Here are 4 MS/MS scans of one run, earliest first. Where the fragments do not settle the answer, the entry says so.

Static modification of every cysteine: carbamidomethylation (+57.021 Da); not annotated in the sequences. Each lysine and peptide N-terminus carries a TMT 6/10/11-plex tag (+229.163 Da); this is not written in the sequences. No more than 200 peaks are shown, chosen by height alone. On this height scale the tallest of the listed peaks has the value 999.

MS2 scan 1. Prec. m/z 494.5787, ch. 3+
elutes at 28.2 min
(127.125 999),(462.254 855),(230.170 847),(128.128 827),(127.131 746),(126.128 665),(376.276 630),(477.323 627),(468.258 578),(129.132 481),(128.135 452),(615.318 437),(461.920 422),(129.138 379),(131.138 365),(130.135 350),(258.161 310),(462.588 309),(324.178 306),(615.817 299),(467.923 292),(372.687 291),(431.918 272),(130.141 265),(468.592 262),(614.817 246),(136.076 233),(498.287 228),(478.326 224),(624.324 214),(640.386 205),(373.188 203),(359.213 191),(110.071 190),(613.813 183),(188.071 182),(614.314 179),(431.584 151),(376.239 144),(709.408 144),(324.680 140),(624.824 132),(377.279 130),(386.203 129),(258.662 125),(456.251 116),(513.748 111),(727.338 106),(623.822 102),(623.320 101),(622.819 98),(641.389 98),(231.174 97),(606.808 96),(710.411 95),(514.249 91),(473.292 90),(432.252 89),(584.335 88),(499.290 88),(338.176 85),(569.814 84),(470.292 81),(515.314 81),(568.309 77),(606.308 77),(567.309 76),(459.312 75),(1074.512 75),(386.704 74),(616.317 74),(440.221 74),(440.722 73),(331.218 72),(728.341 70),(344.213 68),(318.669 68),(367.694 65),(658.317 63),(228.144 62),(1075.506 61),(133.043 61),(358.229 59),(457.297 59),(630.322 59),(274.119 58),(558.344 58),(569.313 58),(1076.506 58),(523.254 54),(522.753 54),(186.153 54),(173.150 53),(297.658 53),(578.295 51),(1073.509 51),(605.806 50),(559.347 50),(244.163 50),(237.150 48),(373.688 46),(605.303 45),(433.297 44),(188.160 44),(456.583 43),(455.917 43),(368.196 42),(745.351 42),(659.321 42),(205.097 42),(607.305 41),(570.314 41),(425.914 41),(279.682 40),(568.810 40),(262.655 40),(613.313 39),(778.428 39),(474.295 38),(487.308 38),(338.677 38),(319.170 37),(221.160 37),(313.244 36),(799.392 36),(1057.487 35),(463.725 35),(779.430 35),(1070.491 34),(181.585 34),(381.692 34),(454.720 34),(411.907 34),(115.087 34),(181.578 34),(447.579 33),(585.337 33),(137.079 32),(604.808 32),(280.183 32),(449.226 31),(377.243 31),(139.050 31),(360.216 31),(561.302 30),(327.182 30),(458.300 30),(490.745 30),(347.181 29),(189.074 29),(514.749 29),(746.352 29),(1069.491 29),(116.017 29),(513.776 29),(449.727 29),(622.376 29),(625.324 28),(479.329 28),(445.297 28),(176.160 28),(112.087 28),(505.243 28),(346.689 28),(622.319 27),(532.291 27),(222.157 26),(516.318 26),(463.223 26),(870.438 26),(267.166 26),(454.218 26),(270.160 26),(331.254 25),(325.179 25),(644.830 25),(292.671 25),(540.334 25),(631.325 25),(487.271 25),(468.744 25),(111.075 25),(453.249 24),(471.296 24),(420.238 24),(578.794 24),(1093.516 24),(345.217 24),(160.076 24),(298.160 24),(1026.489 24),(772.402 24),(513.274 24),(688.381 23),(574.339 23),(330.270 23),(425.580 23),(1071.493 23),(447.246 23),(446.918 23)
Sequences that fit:
1. ERCS(ph)YTK 99%
Organism: Plasmodium falciparum
Ion assignments:
- imm. R-NH3, 112.087
- reporter, 126.128
- reporter, 127.125
- reporter, 127.131
- reporter, 128.128
- reporter, 128.135
- reporter, 129.132
- reporter, 129.138
- reporter, 130.135
- reporter, 130.141
- reporter, 131.138
- imm. C(cam), 133.043
- imm. Y, 136.076
- imm. Y 13C, 137.079
- tag ion, 230.170
- tag ion 13C, 231.174
- b2++, 258.161
- b2++ 13C, 258.662
- a1, 331.218
- b3++, 338.176
- b3++ 13C, 338.677
- b1, 359.213
- b1 13C, 360.216
- b4-H3PO4++, 372.687
- b4-H3PO4++ 13C, 373.188
- b4-H3PO4++ 13C2, 373.688
- y1, 376.276
- y1 13C, 377.279
- b5-H3PO4++, 454.218
- y2-H2O, 459.312
- precursor-H3PO4+++, 461.920
- y2, 477.323
- y2 13C, 478.326
- y2 13C2, 479.329
- b2-NH3, 498.287
- b2-NH3 13C, 499.290
- y6-H3PO4++, 513.274
- y6-H3PO4++ 13C, 513.776
- b2, 515.314
- b2 13C, 516.318
- y3-H2O, 622.376
- y3, 640.386
- y3 13C, 641.389
- b3-NH3, 658.317
- b3-NH3 13C, 659.321
- y4-H3PO4, 709.408
- y4-H3PO4 13C, 710.411

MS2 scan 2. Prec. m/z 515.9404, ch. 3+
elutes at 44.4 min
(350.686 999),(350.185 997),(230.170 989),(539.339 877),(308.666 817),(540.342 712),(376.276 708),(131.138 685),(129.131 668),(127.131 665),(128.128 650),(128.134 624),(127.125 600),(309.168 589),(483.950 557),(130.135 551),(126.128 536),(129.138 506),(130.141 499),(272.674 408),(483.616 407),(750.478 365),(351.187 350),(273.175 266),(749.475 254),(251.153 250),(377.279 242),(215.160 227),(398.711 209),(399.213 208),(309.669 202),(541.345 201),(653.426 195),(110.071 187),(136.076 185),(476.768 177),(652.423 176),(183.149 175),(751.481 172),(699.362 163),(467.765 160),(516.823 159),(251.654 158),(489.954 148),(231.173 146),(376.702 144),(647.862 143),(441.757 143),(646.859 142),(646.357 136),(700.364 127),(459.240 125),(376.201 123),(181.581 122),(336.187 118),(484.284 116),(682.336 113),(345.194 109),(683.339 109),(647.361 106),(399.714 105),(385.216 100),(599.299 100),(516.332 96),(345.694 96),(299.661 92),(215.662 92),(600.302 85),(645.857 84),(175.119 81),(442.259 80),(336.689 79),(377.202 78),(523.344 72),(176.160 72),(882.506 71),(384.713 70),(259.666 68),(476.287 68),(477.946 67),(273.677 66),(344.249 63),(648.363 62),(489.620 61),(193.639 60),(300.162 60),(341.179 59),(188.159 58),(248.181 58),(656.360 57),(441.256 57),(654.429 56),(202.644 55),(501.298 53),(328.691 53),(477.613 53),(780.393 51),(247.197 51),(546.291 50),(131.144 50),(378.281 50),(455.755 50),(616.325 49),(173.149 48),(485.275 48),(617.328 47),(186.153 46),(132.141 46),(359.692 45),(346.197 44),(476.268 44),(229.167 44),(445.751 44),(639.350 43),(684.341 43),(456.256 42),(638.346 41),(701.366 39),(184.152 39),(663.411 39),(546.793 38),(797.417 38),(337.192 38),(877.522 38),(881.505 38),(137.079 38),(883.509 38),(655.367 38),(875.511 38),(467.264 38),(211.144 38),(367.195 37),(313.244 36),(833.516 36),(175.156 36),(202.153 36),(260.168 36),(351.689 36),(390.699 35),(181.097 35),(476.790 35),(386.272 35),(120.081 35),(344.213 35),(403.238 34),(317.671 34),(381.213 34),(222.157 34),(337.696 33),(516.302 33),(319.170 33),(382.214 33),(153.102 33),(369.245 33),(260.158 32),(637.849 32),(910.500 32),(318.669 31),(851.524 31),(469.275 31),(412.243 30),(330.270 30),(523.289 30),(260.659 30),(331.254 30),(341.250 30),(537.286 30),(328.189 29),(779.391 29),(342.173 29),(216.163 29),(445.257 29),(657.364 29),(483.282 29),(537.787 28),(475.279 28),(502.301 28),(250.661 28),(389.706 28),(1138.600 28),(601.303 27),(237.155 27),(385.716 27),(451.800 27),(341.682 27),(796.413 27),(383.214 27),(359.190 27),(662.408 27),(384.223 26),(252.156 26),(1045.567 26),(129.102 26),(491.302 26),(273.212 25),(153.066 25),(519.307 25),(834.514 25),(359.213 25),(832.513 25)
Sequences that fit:
1. RDDT(ph)PIYK 99%
Organism: Plasmodium falciparum
Ion assignments:
- reporter, 126.128
- reporter, 127.125
- reporter, 127.131
- reporter, 128.128
- reporter, 128.134
- reporter, 129.131
- reporter, 129.138
- reporter, 130.135
- reporter, 130.141
- reporter, 131.138
- reporter, 131.144
- reporter 13C, 132.141
- imm. Y, 136.076
- imm. Y 13C, 137.079
- b1++, 193.639
- tag ion, 230.170
- tag ion 13C, 231.173
- b2++, 251.153
- b2++ 13C, 251.654
- b2++ 13C2, 252.156
- b3-H2O++, 299.661
- b3-H2O++ 13C, 300.162
- b3++, 308.666
- b3++ 13C, 309.168
- b3++ 13C2, 309.669
- b4-H3PO4++, 350.185
- y1, 376.276
- y1 13C, 377.279
- y1 13C2, 378.281
- b1, 386.272
- b5-H3PO4++, 398.711
- b5-H3PO4++ 13C, 399.213
- b5-H3PO4++ 13C2, 399.714
- precursor-H3PO4+++, 483.282
- b2, 501.298
- b2 13C, 502.301
- y2, 539.339
- b3-NH3, 599.299
- b3, 616.325
- y3, 652.423
- b4-H3PO4, 699.362
- b4-H3PO4 13C, 700.364
- b4-H3PO4 13C2, 701.366
- y4, 749.475
- b5-H3PO4, 796.413
- y5-H3PO4, 832.513

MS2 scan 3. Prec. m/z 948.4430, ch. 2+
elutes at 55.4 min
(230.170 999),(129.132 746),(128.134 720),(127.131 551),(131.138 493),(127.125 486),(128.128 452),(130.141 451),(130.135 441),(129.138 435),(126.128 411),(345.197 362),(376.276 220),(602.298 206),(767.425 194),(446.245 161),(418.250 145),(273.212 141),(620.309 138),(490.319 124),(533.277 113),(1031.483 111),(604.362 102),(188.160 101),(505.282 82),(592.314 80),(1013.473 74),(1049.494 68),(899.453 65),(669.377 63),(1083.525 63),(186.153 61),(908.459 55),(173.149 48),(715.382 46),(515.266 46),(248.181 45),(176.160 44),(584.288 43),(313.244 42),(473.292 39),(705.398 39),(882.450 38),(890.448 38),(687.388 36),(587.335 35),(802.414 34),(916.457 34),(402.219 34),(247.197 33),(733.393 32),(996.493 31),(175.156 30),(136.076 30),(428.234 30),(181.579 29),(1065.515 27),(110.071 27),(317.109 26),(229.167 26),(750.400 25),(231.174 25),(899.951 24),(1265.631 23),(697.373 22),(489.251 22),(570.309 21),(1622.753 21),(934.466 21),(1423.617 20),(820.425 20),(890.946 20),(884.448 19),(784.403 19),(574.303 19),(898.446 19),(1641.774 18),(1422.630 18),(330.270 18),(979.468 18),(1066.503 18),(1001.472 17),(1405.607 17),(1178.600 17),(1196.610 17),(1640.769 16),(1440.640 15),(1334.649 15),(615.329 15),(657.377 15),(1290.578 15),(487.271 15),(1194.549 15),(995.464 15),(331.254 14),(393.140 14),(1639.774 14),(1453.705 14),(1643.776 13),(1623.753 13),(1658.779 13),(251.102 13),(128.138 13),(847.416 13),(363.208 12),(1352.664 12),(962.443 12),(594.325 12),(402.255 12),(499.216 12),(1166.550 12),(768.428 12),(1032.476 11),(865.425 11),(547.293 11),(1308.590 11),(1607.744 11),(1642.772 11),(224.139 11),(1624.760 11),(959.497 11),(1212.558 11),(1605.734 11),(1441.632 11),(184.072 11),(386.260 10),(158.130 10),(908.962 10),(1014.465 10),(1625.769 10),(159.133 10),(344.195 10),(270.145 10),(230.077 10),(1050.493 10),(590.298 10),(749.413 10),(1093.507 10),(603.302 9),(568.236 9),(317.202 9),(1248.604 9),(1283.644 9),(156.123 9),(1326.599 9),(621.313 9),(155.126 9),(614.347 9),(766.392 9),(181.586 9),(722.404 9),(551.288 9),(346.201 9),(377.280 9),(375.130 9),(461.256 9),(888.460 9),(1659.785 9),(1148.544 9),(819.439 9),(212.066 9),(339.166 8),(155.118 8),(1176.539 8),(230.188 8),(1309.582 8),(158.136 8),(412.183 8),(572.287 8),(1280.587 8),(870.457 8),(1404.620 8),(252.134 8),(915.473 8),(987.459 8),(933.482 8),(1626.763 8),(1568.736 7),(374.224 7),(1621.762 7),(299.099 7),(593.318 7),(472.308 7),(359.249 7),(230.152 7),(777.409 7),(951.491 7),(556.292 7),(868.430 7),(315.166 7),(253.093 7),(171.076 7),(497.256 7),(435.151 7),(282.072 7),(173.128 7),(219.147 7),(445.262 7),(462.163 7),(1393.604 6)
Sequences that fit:
1. DTSS(ph)ISNDYNNK 60%
2. DTSSIS(ph)NDYNNK 35%
Localization is not certain.
Organism: Plasmodium falciparum
Ion assignments, assuming the first:
- reporter, 126.128
- reporter, 127.125
- reporter, 127.131
- reporter, 128.128
- reporter, 128.134
- reporter, 128.138
- reporter, 129.132
- reporter, 129.138
- reporter, 130.135
- reporter, 130.141
- reporter, 131.138
- imm. Y, 136.076
- internal-ND, 230.077
- tag ion, 230.170
- tag ion 13C, 231.174
- internal-SND-H2O, 299.099
- internal-ISN, 315.166
- internal-SND, 317.109
- a1, 317.202
- b1, 345.197
- b1 13C, 346.201
- y1-NH3, 359.249
- y1, 376.276
- y1 13C, 377.280
- internal-NDY, 393.140
- a2, 418.250
- b2-H2O, 428.234
- b2, 446.245
- y2-H2O, 472.308
- y2-NH3, 473.292
- y2, 490.319
- a3, 505.282
- b3-H2O, 515.266
- b3, 533.277
- y3-NH3, 587.335
- y8-NH3++, 590.298
- b4-H3PO4, 602.298
- b4-H3PO4 13C, 603.302
- y3, 604.362
- b5-H3PO4, 715.382
- y4-H2O, 749.413
- y4-NH3, 750.400
- y4, 767.425
- y4 13C, 768.428
- b6-H3PO4, 802.414
- y5-NH3, 865.425
- y5, 882.450
- precursor-H3PO4++, 899.453
- precursor-H3PO4++ 13C, 899.951
- b7-H3PO4, 916.457
- y6-NH3, 979.468
- y6, 996.493
- b8-H3PO4, 1031.483
- y7-H2O, 1065.515
- y7-NH3, 1066.503
- y7, 1083.525
- y8-H2O, 1178.600
- b9-H3PO4, 1194.549
- y8, 1196.610
- y9-H3PO4, 1265.631
- b10-H3PO4, 1308.590
- y10-H3PO4, 1352.664
- b11-H3PO4, 1422.630
- y11-H3PO4, 1453.705

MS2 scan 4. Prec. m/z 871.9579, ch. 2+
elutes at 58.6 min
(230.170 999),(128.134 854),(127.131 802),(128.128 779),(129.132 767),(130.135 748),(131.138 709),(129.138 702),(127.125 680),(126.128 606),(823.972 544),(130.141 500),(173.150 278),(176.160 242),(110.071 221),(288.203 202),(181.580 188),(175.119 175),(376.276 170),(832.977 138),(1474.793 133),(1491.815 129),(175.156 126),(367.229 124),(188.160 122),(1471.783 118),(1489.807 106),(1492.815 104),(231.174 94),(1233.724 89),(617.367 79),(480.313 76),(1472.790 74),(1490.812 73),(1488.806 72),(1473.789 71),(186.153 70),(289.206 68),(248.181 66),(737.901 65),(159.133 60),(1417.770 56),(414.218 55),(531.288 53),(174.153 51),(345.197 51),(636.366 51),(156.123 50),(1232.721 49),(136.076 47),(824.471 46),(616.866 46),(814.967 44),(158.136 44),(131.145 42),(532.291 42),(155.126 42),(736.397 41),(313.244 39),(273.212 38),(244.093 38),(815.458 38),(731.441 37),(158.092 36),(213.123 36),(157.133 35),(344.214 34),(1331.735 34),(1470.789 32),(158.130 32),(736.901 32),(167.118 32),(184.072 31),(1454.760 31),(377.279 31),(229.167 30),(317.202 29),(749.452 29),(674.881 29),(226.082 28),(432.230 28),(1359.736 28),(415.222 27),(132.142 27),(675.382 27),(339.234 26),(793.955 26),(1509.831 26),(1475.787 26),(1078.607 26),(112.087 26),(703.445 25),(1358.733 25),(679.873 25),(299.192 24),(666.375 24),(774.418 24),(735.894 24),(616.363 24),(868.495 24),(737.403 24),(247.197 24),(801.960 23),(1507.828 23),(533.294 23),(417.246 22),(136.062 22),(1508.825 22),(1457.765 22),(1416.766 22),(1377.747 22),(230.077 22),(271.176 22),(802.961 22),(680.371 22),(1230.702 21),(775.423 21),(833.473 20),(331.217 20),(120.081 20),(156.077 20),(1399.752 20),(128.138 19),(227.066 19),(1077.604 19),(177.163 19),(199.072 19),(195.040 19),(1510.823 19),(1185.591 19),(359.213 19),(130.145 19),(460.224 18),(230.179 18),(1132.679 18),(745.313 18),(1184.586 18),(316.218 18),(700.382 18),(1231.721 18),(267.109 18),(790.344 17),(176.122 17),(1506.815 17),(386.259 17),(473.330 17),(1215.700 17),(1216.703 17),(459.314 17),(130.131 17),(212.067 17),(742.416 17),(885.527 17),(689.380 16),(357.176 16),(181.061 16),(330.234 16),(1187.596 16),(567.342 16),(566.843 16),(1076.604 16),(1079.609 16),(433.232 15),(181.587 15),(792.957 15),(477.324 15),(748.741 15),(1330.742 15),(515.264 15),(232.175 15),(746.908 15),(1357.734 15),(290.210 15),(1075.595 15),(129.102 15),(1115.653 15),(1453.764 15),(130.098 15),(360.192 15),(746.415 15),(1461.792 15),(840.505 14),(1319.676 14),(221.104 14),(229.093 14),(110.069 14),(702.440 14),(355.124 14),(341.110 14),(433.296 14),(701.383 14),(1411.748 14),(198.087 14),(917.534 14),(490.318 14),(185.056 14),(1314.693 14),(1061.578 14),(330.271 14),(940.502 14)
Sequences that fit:
1. SDT(ph)KLENEIR 60%
2. S(ph)DTKLENEIR 30%
Localization is not certain.
Organism: Plasmodium falciparum
Ion assignments, assuming the first:
- imm. R-NH3, 112.087
- reporter, 126.128
- reporter, 127.125
- reporter, 127.131
- reporter, 128.128
- reporter, 128.134
- reporter, 128.138
- reporter, 129.132
- reporter, 129.138
- reporter, 130.131
- reporter, 130.135
- reporter, 130.141
- reporter, 130.145
- reporter, 131.138
- reporter, 131.145
- reporter 13C, 132.142
- y1-NH3, 158.092
- y1, 175.119
- y1 13C, 176.122
- tag ion, 230.170
- tag ion 13C, 231.174
- tag ion 13C2, 232.175
- y2-NH3, 271.176
- y2, 288.203
- y2 13C, 289.206
- y2 13C2, 290.210
- b1, 317.202
- b2-H2O, 414.218
- b2-H2O 13C, 415.222
- y3, 417.246
- b2, 432.230
- b2 13C, 433.232
- b3-H3PO4, 515.264
- y4, 531.288
- b8-H3PO4, 1357.734

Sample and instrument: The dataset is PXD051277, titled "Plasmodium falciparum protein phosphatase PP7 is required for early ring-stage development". The specimen is from Plasmodium falciparum 3D7. Saponin-lysed schizont pellets, urea lysis, LysC/trypsin digestion, TMT10plex labelling and pooling, SMOAC (TiO2 then Fe-NTA) phosphopeptide enrichment, basic reversed-phase fractionation; Orbitrap Eclipse with HCD MS2 or SPS-MS3 acquisition. Sample conditions: strain: 3D7 DiCre PP7-HA:loxP; material: schizonts (saponin-lysed parasite pellet); medium: RPMI 1640 with Albumax II in human erythrocytes; extract: SMOAC phosphopeptide enrichment, basic reversed-phase fractionation; tmt channels: vehicle (DMSO) vs rapamycin-induced PP7 disruption, 5 each; fraction: fraction 4. Protease: trypsin. MS2 spectra: HCD, acquired on Orbitrap Eclipse.